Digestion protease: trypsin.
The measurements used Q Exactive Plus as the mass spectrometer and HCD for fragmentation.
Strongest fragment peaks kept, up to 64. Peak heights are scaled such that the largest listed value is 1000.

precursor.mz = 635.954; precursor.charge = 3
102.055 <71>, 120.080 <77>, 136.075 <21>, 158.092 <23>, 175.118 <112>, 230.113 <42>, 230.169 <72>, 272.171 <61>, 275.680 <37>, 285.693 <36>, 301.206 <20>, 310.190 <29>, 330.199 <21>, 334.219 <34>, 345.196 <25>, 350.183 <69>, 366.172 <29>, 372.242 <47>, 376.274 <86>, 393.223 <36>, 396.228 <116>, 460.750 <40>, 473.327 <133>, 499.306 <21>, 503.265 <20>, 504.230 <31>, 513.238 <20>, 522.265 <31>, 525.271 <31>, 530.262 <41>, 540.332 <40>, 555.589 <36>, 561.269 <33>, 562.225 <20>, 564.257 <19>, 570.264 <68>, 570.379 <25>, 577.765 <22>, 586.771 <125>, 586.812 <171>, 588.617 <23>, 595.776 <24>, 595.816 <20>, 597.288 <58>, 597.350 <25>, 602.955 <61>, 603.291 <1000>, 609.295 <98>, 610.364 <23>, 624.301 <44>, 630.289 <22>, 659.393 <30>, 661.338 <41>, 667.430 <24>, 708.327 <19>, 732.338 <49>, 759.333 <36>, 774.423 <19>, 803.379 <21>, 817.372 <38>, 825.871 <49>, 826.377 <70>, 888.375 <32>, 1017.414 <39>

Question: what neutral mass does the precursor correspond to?
Result 1904.840 Da; calc: (m/z − 1.00728) × 3.

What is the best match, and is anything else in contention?
[TMT6plex]-DTDS[Phospho]EEEIREAFR
Confidence: near certain, 99%

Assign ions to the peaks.
prec-H3PO4 3+	603.29
y6 2+	396.23
y1	175.12
immonium F	120.08
tag ion	230.17
immonium E	102.06
y12-H3PO4 2+	732.34
y10-H3PO4 2+	624.30
y5-NH3	661.34
y7 2+	460.75
b7-H3PO4	1017.41
b12-H3PO4 2+	817.37
y3	393.22
b5-H3PO4	759.33
b3	561.27
b6-H3PO4	888.38
y8 2+	525.27
y4	522.27
b1	345.20
y1-NH3	158.09
b10-H3PO4 2+	708.33
y6-NH3	774.42